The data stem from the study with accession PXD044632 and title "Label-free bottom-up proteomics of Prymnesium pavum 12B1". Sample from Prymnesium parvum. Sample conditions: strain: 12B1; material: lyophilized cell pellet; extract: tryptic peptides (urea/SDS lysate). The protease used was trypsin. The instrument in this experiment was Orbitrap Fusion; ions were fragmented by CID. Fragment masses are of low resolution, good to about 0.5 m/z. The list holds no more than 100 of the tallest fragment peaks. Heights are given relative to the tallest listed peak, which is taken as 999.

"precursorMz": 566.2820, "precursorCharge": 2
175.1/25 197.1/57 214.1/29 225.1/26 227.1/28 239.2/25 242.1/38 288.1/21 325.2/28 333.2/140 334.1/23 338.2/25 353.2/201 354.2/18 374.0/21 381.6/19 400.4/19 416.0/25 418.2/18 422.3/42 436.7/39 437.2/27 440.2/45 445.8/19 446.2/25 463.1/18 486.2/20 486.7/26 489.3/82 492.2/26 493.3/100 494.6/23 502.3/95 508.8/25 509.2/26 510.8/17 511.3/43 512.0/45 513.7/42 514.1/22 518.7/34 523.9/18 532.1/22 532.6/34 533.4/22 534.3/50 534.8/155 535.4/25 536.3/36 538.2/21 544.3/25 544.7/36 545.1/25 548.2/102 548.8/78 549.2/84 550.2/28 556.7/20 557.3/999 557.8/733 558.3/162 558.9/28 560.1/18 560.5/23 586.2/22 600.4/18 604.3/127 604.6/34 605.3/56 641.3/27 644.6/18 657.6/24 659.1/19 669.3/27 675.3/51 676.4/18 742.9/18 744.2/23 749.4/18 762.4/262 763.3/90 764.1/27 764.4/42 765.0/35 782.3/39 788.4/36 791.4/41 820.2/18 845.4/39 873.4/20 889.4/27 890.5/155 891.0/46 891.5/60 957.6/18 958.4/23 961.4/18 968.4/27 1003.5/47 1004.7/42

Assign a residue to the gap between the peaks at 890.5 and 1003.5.
With a residue mass of 113.1, leucine or isoleucine (L/I) matches the gap of 113.0.

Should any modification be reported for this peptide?
No, nothing to report.

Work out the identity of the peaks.
  333.2 y3 +GEK
  489.3 y5 +GV
  604.3 y6 +D
  675.3 y7 +A
  762.4 y8 +S
  890.5 y9 +Q
  1003.5 y10 +L
  502.3 y10^2
  242.1 b2 +QL
  586.2 y6-18
  493.3 y10-18^2
  225.1 b2-17
  353.2 b3-17
  440.2 b4-17
  511.3 b5-17
  782.3 b8-17
  968.4 b10-17
  214.1 a2
  557.3 p-18^2
  354.2 b3-17 iso1
  676.4 y7 iso1
  763.3 y8 iso1

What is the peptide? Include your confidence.
QLQSADGVGEK
Confidence in the match: very high

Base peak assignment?
That's p-18^2 at m/z 557.3, in other words the whole peptide after loss of water.

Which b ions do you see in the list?
b2.